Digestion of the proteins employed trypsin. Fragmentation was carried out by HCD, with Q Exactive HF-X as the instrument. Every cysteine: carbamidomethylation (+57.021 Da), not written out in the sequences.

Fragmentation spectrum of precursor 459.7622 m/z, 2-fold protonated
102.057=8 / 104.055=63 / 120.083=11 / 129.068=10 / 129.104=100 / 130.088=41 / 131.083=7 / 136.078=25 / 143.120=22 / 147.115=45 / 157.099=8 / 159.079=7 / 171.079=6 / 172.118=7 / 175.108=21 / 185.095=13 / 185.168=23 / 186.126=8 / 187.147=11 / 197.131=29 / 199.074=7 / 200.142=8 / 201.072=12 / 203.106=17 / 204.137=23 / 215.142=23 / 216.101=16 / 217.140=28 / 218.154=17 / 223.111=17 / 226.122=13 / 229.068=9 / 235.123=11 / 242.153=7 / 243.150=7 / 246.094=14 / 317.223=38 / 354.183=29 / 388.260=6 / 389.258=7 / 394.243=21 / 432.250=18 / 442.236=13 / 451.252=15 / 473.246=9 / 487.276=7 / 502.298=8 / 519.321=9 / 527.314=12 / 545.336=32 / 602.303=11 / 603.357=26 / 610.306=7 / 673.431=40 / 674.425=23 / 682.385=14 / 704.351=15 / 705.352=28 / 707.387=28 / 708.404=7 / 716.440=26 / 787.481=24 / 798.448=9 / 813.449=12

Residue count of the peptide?
It contains 8 residues.

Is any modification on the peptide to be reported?
None to report.

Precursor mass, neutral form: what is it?
917.510 Da, the result of (m/z minus 1.00728) times 2.

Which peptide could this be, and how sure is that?
MNKIDLGK
Conf.: near certain, 99%
Other contenders: none close

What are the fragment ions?
mz,ion
104.055,immonium M
129.104,y1-H2O
130.088,y1-NH3
147.115,y1
186.126,y2-H2O
204.137,y2
229.068,b2-NH3
246.094,b2
317.223,y3
394.243,y7(2+)
432.250,y4
451.252,p-NH3(2+)
487.276,b4
545.336,y5
602.303,b5
673.431,y6
787.481,y7

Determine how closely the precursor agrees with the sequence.
Calc. m/z 459.7575, error +10.2 ppm.

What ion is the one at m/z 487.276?
The signal at m/z 487.276 is annotated b4: the first 4 residues (MNKI), charge 1+.

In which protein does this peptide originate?
Aldo/keto reductase (RAK27_00515, A0AAW9JP74, Carnobacterium maltaromaticum), residues 1 to 8.